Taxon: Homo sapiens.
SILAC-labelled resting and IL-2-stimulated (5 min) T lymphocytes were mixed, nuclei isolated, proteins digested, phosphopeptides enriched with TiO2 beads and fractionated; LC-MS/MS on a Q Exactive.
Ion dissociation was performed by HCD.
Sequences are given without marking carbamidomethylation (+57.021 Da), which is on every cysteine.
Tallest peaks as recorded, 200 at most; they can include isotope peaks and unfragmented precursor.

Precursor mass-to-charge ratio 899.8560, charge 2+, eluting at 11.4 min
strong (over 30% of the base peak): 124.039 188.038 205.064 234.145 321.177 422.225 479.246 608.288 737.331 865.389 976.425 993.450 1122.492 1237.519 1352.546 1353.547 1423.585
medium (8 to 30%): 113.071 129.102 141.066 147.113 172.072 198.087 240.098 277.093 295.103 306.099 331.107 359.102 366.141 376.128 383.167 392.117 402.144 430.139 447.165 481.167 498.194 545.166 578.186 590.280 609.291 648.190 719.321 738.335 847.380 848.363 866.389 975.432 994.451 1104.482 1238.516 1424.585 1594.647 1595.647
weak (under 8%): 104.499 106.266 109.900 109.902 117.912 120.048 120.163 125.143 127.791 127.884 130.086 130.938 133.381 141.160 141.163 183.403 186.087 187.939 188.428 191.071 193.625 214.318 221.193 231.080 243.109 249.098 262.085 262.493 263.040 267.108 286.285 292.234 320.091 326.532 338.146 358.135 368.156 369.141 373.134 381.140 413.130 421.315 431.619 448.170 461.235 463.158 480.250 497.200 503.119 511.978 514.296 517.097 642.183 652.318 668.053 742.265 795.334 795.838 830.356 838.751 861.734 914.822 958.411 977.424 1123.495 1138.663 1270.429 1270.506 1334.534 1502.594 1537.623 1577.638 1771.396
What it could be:
#1 GM[+15.9949]GNADDEQQEEGTSSK [0.99]
Modifications: oxidation on M2
Theoretical neutral mass: 1797.6959 Da
Mass error: +0.9 ppm
Backbone bonds with an ion: 15 of 16
Residues the ladder does not order: G1-M2
Peak annotations: [(129.102, "y1-H2O"), (130.086, "y1-NH3"), (141.066, "b2-CH4SO"), (147.113, "y1"), (172.072, "internal-GN"), (186.087, "internal-NA"), (198.087, "b3-CH4SO"), (205.064, "b2"), (234.145, "y2"), (243.109, "internal-GNA"), (262.085, "b3"), (321.177, "y3"), (358.135, "internal-GNAD"), (359.102, "b4-NH3"), (373.134, "internal-DEQ"), (376.128, "b4"), (383.167, "b5-CH4SO"), (422.225, "y4"), (430.139, "b5-NH3"), (447.165, "b5"), (448.170, "b5 M+1"), (461.235, "y5-H2O"), (479.246, "y5"), (480.250, "y5 M+1"), (498.194, "b6-CH4SO"), (545.166, "b6-NH3"), (590.280, "y6-H2O"), (608.288, "y6"), (609.291, "y6 M+1"), (719.321, "y7-H2O"), (737.331, "y7"), (738.335, "y7 M+1"), (742.265, "b8-CH4SO"), (847.380, "y8-H2O"), (848.363, "y8-NH3"), (865.389, "y8"), (866.389, "y8 M+1"), (975.432, "y9-H2O"), (976.425, "y9-NH3"), (977.424, "y9-NH3 M+1"), (993.450, "y9"), (994.451, "y9 M+1"), (1104.482, "y10-H2O"), (1122.492, "y10"), (1123.495, "y10 M+1"), (1237.519, "y11"), (1238.516, "y11 M+1"), (1334.534, "y12-H2O"), (1352.546, "y12"), (1353.547, "y12 M+1"), (1423.585, "y13"), (1424.585, "y13 M+1"), (1537.623, "y14"), (1594.647, "y15"), (1595.647, "y15 M+1")]